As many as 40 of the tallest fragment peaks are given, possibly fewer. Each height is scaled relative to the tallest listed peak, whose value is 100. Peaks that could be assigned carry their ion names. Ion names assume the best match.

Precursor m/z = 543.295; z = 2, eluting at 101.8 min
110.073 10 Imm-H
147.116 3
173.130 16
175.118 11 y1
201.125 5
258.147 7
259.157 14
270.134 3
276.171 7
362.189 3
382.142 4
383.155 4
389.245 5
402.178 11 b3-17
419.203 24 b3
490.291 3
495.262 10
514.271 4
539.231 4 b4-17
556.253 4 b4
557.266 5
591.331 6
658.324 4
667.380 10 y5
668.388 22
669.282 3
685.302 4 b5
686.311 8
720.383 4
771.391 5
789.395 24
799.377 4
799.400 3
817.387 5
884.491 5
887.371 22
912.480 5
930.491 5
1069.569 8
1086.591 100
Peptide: RFDHELIR
Estimated confidence: 0.65
Other contenders: RFDHELLR (confidence 0.35)
Precursor neutral mass: 1084.575 Da

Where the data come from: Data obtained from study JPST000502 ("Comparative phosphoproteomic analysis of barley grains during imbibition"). Recorded for this sample: organism: Hordeum vulgare; strain: Golden Promise; material: embryo; extract: phosphopeptide enrichment (HAMMOC, titania). Digestion was done with trypsin. MS used: TripleTOF 5600.